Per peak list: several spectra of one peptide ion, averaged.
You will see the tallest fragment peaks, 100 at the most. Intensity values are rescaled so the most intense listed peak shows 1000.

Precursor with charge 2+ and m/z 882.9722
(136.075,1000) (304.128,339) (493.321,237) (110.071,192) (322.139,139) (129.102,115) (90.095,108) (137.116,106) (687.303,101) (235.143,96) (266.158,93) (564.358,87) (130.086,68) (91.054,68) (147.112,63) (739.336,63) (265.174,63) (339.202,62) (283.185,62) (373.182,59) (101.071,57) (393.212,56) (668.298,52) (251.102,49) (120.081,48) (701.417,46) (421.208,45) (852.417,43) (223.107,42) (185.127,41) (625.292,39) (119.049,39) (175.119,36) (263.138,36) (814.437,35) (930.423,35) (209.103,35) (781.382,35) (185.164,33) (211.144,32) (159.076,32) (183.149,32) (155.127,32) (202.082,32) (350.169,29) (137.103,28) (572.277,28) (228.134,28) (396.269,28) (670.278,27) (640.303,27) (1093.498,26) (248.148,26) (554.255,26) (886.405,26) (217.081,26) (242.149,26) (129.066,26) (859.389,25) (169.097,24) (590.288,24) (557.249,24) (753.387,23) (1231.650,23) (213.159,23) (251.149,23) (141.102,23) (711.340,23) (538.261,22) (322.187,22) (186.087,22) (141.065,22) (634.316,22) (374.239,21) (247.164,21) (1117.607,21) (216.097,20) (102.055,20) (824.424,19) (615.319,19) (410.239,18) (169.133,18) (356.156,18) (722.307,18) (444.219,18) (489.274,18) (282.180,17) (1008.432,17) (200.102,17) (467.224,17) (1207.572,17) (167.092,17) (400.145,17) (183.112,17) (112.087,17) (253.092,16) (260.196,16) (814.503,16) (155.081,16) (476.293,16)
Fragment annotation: y1 (155.127); y2 (283.185); y3 (396.269); y4 (493.321); y5 (564.358); y6 (701.417); y7 (814.503); y10 (1117.607); y11 (1231.650); b2 (159.076); b3 (322.139); b4 (421.208); y1-H2O (137.116); y2-H2O (265.174); y2-NH3 (266.158); y4-NH3 (476.293); b2-H2O (141.065); b3-H2O (304.128); a4 (393.212); int(AP-CO) (141.102); int(AP) (169.097); int(PL-CO) (183.149); int(VL-CO) (185.164); int(NS) (202.082); int(HA) (209.103); int(PL) (211.144); int(VL) (213.159); int(SE) (217.081); int(SY-CO) (223.107); int(LN) (228.134); int(YV-CO) (235.143); int(LQ) (242.149); int(SY) (251.102); int(LH) (251.149); int(YV) (263.138); int(APL) (282.180); int(LHA) (322.187); int(PLQ) (339.202); int(SYV) (350.169); int(APLQ) (410.239); int(SELH) (467.224); immonium Q (101.071); immonium E (102.055); immonium H (110.071); immonium Y (136.075)
Proposed peptides:
1) ASYVLNSSELHAPLQK(+8) | 99%
Modified residues: a heavy SILAC label on K16 | Elemental formula: C72[13C]6H125N19[15N]2O25 | Calculated mass: 1763.9297 Da | From protein: D-alanyl-D-alanine carboxypeptidase DacA (dacA, P0AEB2)

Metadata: Sample from Escherichia coli. MS2 fragmentation method: HCD.